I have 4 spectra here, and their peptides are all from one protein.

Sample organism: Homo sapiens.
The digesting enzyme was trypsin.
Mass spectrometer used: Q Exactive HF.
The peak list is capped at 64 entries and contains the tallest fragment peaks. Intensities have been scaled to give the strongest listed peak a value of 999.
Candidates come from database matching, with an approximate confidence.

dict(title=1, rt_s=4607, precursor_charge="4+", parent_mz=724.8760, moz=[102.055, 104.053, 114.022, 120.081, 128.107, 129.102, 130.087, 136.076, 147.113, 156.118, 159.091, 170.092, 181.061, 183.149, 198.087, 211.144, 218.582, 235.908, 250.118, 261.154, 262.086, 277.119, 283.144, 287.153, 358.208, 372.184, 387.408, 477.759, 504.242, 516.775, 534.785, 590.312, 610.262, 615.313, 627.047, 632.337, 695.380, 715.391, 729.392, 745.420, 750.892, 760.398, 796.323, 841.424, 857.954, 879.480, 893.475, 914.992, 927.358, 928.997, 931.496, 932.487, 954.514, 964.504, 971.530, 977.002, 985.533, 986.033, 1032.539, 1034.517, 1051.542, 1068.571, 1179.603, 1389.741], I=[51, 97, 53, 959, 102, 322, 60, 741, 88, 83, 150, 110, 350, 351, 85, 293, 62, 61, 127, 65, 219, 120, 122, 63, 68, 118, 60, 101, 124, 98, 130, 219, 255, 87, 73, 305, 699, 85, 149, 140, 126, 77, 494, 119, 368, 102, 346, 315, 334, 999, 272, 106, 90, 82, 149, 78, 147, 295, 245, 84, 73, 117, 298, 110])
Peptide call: NM(+15.99)NVRPLLNYFEPLFTWLKDQNK
Confidence: high
Annotated peaks:
m/z 120.081: immonium F
m/z 136.076: immonium Y
m/z 695.380: y11 2+
m/z 183.149: int PL-CO
m/z 129.102: y1-H2O
m/z 632.337: y5
m/z 1179.603: y9
m/z 211.144: int PL
m/z 931.496: y7
m/z 1032.539: y8
m/z 262.086: b2
m/z 590.312: y9 2+
m/z 159.091: immonium W
m/z 745.420: y6
m/z 534.785: b9 2+
m/z 750.892: y12-H2O 2+
m/z 504.242: y4
m/z 277.119: int FE
m/z 841.424: b7
m/z 372.184: y3-NH3
m/z 1068.571: b9
m/z 1389.741: y11
m/z 477.759: b8 2+
m/z 516.775: y8 2+
m/z 104.053: immonium M
m/z 954.514: b8
m/z 147.113: y1
m/z 615.313: y5-NH3
m/z 198.087: b2-CH4SO
m/z 1051.542: b9-NH3
m/z 261.154: y2
m/z 130.087: y1-NH3
m/z 102.055: immonium E

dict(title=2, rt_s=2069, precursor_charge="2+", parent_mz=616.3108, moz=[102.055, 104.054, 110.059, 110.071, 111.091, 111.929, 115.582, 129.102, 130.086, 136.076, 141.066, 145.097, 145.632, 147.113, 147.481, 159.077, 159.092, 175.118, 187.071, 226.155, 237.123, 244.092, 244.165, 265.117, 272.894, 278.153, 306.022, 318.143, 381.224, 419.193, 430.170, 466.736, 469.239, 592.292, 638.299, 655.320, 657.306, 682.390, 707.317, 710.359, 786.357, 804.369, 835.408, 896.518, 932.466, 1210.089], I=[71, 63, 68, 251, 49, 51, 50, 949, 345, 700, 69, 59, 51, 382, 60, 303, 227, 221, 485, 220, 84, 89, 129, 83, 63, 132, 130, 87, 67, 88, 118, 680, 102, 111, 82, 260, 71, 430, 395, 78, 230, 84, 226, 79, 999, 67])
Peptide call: GEIPKDQWMK
Confidence: high
Annotated peaks:
m/z 932.466: y7
m/z 129.102: y1-H2O
m/z 466.736: y7 2+
m/z 187.071: b2
m/z 707.317: y5
m/z 147.113: y1
m/z 130.086: y1-NH3
m/z 159.077: a2
m/z 655.320: int PKDQW
m/z 786.357: int PKDQWM
m/z 159.092: immonium W
m/z 835.408: y6
m/z 226.155: int PK
m/z 278.153: y2
m/z 430.170: int DQW
m/z 592.292: y4
m/z 469.239: int PKDQ
m/z 244.092: int DQ
m/z 102.055: immonium E
m/z 104.054: immonium M

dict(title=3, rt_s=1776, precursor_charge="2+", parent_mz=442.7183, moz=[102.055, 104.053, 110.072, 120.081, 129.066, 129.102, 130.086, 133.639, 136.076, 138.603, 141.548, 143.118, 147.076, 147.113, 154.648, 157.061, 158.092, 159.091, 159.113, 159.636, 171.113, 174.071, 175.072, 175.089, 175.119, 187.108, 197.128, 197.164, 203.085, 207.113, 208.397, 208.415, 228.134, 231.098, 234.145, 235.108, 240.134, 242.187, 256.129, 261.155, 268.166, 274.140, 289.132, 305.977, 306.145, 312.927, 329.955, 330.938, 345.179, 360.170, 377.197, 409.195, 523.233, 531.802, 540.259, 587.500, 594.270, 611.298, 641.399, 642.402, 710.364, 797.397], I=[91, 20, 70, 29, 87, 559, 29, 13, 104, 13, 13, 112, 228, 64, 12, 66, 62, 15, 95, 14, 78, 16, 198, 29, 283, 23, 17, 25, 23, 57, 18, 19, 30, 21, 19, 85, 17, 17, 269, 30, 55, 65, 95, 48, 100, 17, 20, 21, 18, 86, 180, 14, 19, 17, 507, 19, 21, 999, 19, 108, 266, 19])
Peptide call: SSVAYAMR
Confidence: high
Annotated peaks:
m/z 611.298: y5
m/z 540.259: y4
m/z 175.119: y1
m/z 256.129: b3-H2O
m/z 710.364: y6
m/z 147.076: a2
m/z 175.072: b2
m/z 377.197: y3
m/z 143.118: int VA-CO
m/z 136.076: immonium Y
m/z 306.145: int AYA
m/z 289.132: y2-NH3
m/z 159.113: int SV-CO
m/z 360.170: y3-NH3
m/z 235.108: int AY
m/z 171.113: int VA
m/z 157.061: b2-H2O
m/z 274.140: b3
m/z 158.092: y1-NH3
m/z 207.113: int AY-CO
m/z 175.089: int AM-CO
m/z 203.085: int AM
m/z 187.108: int SV
m/z 594.270: y5-NH3
m/z 104.053: immonium M
m/z 523.233: y4-NH3
m/z 797.397: y7
m/z 345.179: b4

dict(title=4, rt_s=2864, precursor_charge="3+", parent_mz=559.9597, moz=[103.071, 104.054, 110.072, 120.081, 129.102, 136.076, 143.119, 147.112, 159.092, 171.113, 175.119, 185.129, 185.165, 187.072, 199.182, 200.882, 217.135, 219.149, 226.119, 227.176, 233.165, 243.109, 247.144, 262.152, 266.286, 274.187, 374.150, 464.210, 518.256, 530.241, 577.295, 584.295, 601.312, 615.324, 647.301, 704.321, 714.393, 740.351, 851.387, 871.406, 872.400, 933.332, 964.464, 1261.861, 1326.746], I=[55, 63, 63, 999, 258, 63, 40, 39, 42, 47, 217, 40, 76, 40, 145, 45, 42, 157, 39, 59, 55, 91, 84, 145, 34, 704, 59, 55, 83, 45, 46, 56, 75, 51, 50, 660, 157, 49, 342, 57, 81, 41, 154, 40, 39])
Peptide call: VKNQMILFGEEDVR
Confidence: high
Annotated peaks:
m/z 120.081: immonium F
m/z 274.187: y2
m/z 704.321: y6
m/z 851.387: y7
m/z 175.119: y1
m/z 714.393: b6
m/z 964.464: y8
m/z 199.182: int IL-CO
m/z 243.109: int NQ
m/z 518.256: y4
m/z 601.312: b5
m/z 104.054: immonium M
m/z 227.176: int IL
m/z 374.150: int NQM
m/z 647.301: y5
m/z 187.072: int GE

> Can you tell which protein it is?
Angiotensin-converting enzyme 2 (ACE2, Q9BYF1).

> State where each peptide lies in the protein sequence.
GEIPKDQWMK (466-475), NMNVRPLLNYFEPLFTWLKDQNK (578-600), SSVAYAMR (645-652), VKNQMILFGEEDVR (658-671).

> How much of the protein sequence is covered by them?
They cover 7% of the protein, 55 of its 805 residues.